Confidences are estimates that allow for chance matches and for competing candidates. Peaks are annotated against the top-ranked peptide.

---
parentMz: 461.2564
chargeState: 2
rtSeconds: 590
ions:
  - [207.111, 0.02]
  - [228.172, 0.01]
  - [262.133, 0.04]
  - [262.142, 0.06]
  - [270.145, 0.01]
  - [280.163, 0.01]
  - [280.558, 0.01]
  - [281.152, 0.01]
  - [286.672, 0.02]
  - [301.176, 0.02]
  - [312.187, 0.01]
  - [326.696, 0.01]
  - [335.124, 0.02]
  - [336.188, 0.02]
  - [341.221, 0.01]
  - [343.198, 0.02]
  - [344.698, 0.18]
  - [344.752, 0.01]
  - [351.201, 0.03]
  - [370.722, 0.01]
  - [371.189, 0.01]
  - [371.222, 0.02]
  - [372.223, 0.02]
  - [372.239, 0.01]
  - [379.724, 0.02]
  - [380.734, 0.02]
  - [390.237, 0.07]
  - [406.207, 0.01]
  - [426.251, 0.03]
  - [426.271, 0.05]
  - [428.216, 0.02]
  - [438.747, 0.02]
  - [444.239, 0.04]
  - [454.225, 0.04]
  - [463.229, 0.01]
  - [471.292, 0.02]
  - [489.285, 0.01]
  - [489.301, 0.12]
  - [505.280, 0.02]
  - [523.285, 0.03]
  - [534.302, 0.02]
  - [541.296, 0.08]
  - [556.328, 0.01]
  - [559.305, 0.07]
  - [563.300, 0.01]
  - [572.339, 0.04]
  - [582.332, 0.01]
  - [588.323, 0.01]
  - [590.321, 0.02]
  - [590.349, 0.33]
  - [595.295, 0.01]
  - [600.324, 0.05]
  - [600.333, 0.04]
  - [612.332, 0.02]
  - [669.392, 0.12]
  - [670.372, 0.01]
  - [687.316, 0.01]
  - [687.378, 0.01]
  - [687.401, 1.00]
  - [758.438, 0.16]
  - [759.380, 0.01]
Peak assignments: 262.14 (y(2)), 390.24 (y(3)), 489.30 (y(4)), 590.35 (y(5)), 687.40 (y(6)), 758.44 (y(7)), 379.72 (y(7)²⁺), 372.22 (y(3)-H2O), 471.29 (y(4)-H2O), 572.34 (y(5)-H2O), 286.67 (y(5)-H2O²⁺), 669.39 (y(6)-H2O), 670.37 (y(6)-NH3), 370.72 (y(7)-H2O²⁺), 207.11 (a(2)), 228.17 (int. VK), 270.15 (int. APT), 343.20 (int. VKD), 426.27 (int. PTVK), 541.30 (int. PTVKD)
Peptide: YAPTVKDK (very strong, 99%)
PTMs: none
Molecular formula: C42H68N10O13
Backbone bonds with an ion: 6 of 7
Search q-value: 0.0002
From protein: Cell division protein DipM (dipM, A0A0H3C9Q9)
Position in protein: 590-597
Organism: Caulobacter vibrioides
Precursor neutral mass: 920.498 Da
Order taken from the database: D7-K8

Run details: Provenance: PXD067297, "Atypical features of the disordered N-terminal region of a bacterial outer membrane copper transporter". The origin of the sample is Caulobacter vibrioides NA1000. Sample details: strain: NA1000; medium: PYE. Digestion protease: trypsin. The peptides were measured on timsTOF Pro.